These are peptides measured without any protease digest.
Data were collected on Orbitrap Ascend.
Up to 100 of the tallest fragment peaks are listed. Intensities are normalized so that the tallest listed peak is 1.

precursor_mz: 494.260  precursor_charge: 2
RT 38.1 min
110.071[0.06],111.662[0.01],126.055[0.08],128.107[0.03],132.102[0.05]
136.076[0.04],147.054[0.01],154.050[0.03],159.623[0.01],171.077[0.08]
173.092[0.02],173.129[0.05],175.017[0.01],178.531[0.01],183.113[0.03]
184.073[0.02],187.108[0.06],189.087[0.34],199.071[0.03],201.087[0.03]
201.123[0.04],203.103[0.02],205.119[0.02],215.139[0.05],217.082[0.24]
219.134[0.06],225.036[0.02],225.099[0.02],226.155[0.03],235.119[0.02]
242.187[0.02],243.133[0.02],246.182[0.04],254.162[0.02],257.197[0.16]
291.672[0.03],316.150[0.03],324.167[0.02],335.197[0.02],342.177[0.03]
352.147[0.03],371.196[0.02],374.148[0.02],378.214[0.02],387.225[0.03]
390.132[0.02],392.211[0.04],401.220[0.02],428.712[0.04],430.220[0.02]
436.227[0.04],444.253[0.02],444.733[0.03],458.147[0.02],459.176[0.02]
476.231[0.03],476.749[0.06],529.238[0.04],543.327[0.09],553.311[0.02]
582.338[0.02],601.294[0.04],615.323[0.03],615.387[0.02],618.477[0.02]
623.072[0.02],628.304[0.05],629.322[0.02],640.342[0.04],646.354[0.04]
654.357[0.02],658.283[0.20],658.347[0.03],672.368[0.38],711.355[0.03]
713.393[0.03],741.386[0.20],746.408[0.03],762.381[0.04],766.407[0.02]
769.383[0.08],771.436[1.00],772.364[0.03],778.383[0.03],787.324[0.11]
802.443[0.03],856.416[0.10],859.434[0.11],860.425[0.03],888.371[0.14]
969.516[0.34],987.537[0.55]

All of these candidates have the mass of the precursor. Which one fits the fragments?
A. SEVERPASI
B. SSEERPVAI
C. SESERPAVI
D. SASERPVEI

Answer: A
Matches among the b and y ions: 12 for A, 3 for B, 5 for C and 4 for D.

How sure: 99%
Interpreted peaks: y7 (771.436); y6 (672.368); a2 (189.087); b2 (217.082); a7 (741.386); b8 (856.416); y5 (543.327); b7 (769.383); y2 (219.134); y1 (132.102); b5 (601.294); y2-H2O (201.123); b8²⁺ (428.712); y4 (387.225); b2-H2O (199.071); b3 (316.150); y6-H2O (654.357); RP internal (254.162)